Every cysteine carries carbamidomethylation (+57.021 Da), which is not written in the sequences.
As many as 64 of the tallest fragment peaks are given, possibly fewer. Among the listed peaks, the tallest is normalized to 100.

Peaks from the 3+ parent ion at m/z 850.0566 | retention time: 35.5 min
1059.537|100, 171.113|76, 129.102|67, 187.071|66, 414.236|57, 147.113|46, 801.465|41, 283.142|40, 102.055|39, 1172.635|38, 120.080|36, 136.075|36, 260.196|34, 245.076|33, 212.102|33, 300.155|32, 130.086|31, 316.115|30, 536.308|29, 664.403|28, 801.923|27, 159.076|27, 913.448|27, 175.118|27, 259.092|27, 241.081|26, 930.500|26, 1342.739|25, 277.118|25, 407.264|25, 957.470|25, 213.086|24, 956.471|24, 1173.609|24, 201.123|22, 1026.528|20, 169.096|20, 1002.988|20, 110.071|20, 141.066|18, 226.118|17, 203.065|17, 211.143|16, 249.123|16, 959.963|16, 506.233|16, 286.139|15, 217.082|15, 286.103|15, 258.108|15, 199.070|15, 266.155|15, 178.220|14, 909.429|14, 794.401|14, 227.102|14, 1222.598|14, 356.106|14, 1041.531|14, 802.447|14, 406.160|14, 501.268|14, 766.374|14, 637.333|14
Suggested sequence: IGEEDSTDDEDGLLEEHKEFLK (prob. 99%)
PTMs: none | Measured neutral mass: 2547.148 Da
Ions assigned:
| m/z | ion |
|---|---|
| 147.113 | y(1)+ |
| 260.196 | y(2)+ |
| 407.264 | y(3)+ |
| 536.308 | y(4)+ |
| 664.403 | y(5)+ |
| 801.465 | y(6)+ |
| 930.500 | y(7)+ |
| 1059.537 | y(8)+ |
| 1172.635 | y(9)+ |
| 1342.739 | y(11)+ |
| 1002.988 | y(17)++ |
| 171.113 | b(2)+ |
| 300.155 | b(3)+ |
| 129.102 | y(1)-H2O+ |
| 130.086 | y(1)-NH3+ |
| 1041.531 | y(8)-H2O+ |
| 286.139 | int DGL |
| 316.115 | int GEE |
| 102.055 | Imm-E |
| 110.071 | Imm-H |
| 120.080 | Imm-F |

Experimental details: Experimental condition: run type: standard. Tandem mass spectra were obtained by HCD. Sample: chemically synthesised peptides.